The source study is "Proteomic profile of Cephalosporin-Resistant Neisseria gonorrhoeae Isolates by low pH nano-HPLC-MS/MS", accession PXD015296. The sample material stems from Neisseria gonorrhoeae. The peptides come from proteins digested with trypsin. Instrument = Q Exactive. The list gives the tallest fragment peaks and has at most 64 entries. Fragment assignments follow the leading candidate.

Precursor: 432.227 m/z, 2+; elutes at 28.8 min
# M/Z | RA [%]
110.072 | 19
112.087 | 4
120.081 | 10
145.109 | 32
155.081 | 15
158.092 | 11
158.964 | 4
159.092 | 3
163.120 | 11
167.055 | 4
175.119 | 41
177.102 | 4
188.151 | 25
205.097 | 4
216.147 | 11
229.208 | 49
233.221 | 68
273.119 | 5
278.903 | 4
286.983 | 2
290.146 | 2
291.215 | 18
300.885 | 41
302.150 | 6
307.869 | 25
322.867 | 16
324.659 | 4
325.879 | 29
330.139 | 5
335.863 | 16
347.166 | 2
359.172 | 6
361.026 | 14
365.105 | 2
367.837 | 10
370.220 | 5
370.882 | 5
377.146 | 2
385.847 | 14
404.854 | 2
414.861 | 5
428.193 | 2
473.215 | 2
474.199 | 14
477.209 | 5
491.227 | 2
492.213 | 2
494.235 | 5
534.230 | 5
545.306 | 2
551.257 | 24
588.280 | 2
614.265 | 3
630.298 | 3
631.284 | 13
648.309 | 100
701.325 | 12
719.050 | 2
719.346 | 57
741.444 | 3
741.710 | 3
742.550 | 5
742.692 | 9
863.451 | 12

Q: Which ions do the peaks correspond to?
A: 175.119 -> y1; 290.146 -> y2; 347.166 -> y3; 494.235 -> y4; 551.257 -> y5; 648.309 -> y6; 324.659 -> y6^2; 216.147 -> b1; 370.220 -> b3; 158.092 -> y1-NH3; 273.119 -> y2-NH3; 330.139 -> y3-NH3; 477.209 -> y4-NH3; 534.230 -> y5-NH3; 630.298 -> y6-H2O; 631.284 -> y6-NH3; 188.151 -> a1; 863.451 -> precursor; 302.150 -> int. PGF; 359.172 -> int. PGFG; 377.146 -> int. GFGD; 474.199 -> int. PGFGD; 112.087 -> immonium R-NH3; 120.081 -> immonium F; 145.109 -> whole tag

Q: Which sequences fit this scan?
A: (itraq4)-APGFGDR
Certainty: 99%

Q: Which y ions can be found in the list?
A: y1, y2, y3, y4, y5 and y6.